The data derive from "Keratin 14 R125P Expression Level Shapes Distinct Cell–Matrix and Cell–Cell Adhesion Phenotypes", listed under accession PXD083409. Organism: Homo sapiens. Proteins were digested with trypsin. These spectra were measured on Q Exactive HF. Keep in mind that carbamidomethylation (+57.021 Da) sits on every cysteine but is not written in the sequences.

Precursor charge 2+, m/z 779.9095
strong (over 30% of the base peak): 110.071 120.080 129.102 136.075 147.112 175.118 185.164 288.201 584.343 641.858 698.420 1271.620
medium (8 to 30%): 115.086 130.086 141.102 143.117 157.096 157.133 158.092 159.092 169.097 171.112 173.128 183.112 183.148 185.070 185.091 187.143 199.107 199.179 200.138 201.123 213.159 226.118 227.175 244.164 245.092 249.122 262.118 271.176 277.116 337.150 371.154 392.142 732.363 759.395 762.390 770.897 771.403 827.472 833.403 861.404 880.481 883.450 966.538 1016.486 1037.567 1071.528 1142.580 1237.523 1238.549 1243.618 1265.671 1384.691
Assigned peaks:
ion	m/z
y2	288.201
y1	175.118
b11	1271.620
y10^2	584.343
Imm-F	120.080
y6	698.420
y11^2	641.858
p-17^2	771.403
y9-17	1037.567
a11	1243.618
b3	392.142
y8-17	966.538
b7	861.404
b10	1142.580
a2	249.122
b12	1384.691
p-18^2	770.897
b2	277.116
b6	732.363
y1-17	158.092
y2-17	271.176
y11-17	1265.671
Hits:
1) FEDLAREPLAEIR	very likely
PTMs: none | Share of listed intensity explained: 50% | Bonds covered: 7 of 12